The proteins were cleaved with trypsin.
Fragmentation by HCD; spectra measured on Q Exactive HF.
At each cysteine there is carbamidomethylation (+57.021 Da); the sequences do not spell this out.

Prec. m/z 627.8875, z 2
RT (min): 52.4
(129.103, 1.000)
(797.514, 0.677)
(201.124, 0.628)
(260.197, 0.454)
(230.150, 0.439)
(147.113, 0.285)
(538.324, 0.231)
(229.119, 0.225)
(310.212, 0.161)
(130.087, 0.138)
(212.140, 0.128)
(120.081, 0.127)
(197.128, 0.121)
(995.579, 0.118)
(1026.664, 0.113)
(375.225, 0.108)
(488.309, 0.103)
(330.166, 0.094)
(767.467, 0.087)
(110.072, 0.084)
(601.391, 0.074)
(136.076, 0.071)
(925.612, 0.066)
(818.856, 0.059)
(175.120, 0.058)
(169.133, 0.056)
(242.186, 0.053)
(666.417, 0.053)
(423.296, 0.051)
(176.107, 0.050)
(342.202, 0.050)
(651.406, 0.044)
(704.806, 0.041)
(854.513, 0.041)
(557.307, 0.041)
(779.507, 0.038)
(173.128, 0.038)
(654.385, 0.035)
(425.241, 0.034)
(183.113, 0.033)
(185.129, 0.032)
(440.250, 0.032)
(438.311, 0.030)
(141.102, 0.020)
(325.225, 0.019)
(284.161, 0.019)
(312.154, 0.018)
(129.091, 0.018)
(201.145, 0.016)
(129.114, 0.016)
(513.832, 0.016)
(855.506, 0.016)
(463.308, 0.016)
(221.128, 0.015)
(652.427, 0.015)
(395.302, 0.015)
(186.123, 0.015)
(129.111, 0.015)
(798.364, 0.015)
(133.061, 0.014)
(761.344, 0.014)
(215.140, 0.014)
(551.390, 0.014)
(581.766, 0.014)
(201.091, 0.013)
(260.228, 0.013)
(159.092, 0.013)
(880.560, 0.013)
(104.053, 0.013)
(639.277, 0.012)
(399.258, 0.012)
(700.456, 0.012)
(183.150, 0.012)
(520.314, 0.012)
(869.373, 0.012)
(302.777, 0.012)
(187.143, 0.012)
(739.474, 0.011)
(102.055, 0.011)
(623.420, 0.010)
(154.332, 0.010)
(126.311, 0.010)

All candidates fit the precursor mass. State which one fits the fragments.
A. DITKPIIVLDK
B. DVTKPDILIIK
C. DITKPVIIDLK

Best fit: C
Matched b and y ions by option: 12 for A, 3 for B and 18 for C.

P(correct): 0.99
Peak annotations: 129.103 (y1-H2O+); 797.514 (y7+); 201.124 (a2+); 260.197 (y2+); 230.150 (int. TK); 147.113 (y1+); 538.324 (int. PVIID); 229.119 (b2+); 310.212 (int. PVI); 130.087 (y1-NH3+); 212.140 (int. TK-H2O); 197.128 (int. PV); 995.579 (b9+); 1026.664 (y9+); 375.225 (y3+); 488.309 (y4+); 330.166 (b3+); 767.467 (b7+); 601.391 (y5+); 925.612 (y8+); 169.133 (int. PV-CO); 242.186 (y2-H2O+); 423.296 (int. PVII); 342.202 (int. IID); 651.406 (int. PVIIDL); 779.507 (y7-H2O+); 654.385 (b6+); 440.250 (b4-H2O+); 438.311 (int. KPVI); 325.225 (int. KPV); 312.154 (b3-H2O+); 513.832 (y9++); 463.308 (y8++); 215.140 (int. IT); 880.560 (b8+); 399.258 (y7++); 700.456 (y6+); 187.143 (int. IT-CO); 739.474 (a7+)